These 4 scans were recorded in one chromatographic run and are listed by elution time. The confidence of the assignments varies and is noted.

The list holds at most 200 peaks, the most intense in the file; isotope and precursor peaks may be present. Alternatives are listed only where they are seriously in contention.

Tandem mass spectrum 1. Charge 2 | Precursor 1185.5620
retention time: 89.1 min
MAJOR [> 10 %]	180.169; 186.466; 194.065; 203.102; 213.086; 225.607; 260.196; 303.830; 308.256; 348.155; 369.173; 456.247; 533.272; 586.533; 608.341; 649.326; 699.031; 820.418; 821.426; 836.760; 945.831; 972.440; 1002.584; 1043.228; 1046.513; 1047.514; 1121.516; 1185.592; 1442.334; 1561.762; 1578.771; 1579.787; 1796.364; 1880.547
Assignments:
260.196  y2
608.341  y5
820.418  y7
1046.513  y9
1578.771  y14
203.102  b2
1561.762  y14-NH3
213.086  internal DP
348.155  internal PYS
533.272  internal PYSGK
821.426  y7 iso1
1047.514  y9 iso1
1579.787  y14 iso1
First choice: TTSEGSIDPYSGKPEPDYANLK at M+1
Conf.: probable, 90%

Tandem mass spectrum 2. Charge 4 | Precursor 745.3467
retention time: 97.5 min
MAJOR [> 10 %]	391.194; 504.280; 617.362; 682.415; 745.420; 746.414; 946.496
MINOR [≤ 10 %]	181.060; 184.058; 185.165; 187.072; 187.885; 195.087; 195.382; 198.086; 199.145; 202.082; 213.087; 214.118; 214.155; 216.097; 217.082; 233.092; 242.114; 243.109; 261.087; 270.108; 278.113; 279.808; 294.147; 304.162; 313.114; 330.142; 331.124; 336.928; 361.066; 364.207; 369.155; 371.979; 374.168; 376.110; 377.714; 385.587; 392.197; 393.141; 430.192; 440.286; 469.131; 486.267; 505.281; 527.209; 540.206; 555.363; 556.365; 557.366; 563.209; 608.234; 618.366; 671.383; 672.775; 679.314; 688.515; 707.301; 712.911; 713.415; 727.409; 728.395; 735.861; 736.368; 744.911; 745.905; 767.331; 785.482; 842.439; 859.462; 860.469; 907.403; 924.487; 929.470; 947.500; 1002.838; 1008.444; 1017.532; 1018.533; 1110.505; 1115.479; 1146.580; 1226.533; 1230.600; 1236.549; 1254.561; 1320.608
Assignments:
304.162  y2
391.194  y3
504.280  y4
617.362  y5
859.462  y7
946.496  y8
1017.532  y9
1146.580  y10
278.113  b2
393.141  b3
608.234  b5
707.301  b6
374.168  y3-NH3
486.267  y4-H2O
727.409  y6-H2O
728.395  y6-NH3
364.207  y6-H2O 2+
842.439  y7-NH3
929.470  y8-NH3
1230.600  y11-NH3
261.087  b2-NH3
376.110  b3-NH3
187.072  internal EG
195.087  internal GH
198.086  internal TN-H2O
199.145  internal VV
202.082  internal SN
214.118  internal NV
216.097  internal TN
217.082  internal DT
243.109  internal NQ
313.114  internal NDT-H2O
330.142  internal SNQ
331.124  internal NDT
430.192  internal DTNV
392.197  y3 iso1
505.281  y4 iso1
618.366  y5 iso1
860.469  y7 iso1
947.500  y8 iso1
1018.533  y9 iso1
First choice: YNDTNVVIEGHTDN[Deamidated]TGTEASNQILSER
Conf.: favoured, 75%
Not ruled out: YNDTNVVIEGHTDNTGTEASNQILSER at M+1 - outside chance, 15%

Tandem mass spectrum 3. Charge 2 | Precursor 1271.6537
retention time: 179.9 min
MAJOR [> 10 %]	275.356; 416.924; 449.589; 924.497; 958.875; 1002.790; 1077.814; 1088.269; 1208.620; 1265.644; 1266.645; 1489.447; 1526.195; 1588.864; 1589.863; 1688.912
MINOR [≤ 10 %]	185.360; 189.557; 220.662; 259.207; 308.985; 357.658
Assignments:
924.497  y8
1208.620  y10
1265.644  y11
1588.864  y14
1266.645  y11 iso1
1589.863  y14 iso1
First choice: M[Oxidation]LSNYTQVPLIGHFPFIASFSR at M+1
Conf.: uncertain, 60%
Not ruled out: something unlisted - uncertain, 40%

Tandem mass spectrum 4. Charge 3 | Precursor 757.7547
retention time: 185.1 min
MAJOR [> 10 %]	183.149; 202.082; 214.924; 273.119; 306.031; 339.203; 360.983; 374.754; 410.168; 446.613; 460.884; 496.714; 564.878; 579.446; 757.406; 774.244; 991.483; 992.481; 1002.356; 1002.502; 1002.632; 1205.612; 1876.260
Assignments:
991.483  y9
1205.612  y11
202.082  b2
273.119  b3
992.481  y9 iso1
First choice: NSALPIIAATLLTPDGTFAIDR at M+1
Conf.: uncertain, 60%
Not ruled out: something unlisted - uncertain, 40%

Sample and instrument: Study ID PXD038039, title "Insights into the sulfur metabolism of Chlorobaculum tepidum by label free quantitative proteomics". Source organism: Chlorobaculum tepidum TLS. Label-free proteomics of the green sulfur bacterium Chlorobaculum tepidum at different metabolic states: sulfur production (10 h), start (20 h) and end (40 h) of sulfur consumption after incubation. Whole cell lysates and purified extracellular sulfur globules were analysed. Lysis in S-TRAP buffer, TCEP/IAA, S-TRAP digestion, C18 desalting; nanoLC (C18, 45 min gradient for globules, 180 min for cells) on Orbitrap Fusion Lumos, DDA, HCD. Sample details: material: whole cell lysate; time: 40 hours post incubation. The enzyme used for digestion was trypsin. Ions fragmented via HCD.